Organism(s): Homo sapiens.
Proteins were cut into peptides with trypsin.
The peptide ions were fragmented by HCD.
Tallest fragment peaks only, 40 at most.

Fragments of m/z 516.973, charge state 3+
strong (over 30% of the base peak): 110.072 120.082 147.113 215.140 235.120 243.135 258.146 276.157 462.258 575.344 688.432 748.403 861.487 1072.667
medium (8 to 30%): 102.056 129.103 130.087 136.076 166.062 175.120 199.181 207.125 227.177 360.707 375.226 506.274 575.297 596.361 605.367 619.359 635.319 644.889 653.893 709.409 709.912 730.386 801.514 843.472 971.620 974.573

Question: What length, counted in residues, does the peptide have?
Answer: Number of residues: 14.

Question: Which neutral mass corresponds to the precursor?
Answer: A neutral mass of 1547.897 Da follows from (m/z − 1.00728) × 3.

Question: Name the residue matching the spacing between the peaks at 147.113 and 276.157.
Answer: The two peaks differ by 129.044; this matches glutamine (Q) with deamidation, residue mass 129.043.

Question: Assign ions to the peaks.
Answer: Imm-E at 102.056 | Imm-H at 110.072 | y1-H2O at 129.103 | y1-NH3 at 130.087 | y1 at 147.113 | internal LL-CO at 199.181 | internal PH-CO at 207.125 | a2 at 215.140 | internal LL at 227.177 | internal PH at 235.120 | b2 at 243.135 | y2-H2O at 258.146 | y2 at 276.157 | y3 at 375.226 | y4 at 462.258 | internal PHTGL at 506.274 | y5 at 575.344 | y11-H2O++ at 596.361 | y11++ at 605.367 | internal PHTGLL at 619.359 | b6 at 635.319 | y12-H2O++ at 644.889 | y12++ at 653.893 | y6 at 688.432 | y13-H2O++ at 709.409 | y13-H2O++ 13C at 709.912 | b7-H2O at 730.386 | b7 at 748.403 | y7 at 801.514 | b8-H2O at 843.472 | b8 at 861.487 | y9 at 971.620 | b9 at 974.573 | y10 at 1072.667

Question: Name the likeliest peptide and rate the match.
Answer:
  IEPHTGLLLLSVQ[Deamidated]K - high

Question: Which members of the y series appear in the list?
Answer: y1, y2, y3, y4, y5, y6, y7, y9, y10, y11 and y12.

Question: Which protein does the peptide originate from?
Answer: Desmoplakin (DSP, P15924), residues 2192 to 2205.

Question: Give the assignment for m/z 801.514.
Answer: The peak at m/z 801.514 is y7: the last 7 residues (LLLSVQK), charge 1+.

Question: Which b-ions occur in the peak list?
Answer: b2, b6, b7, b8 and b9.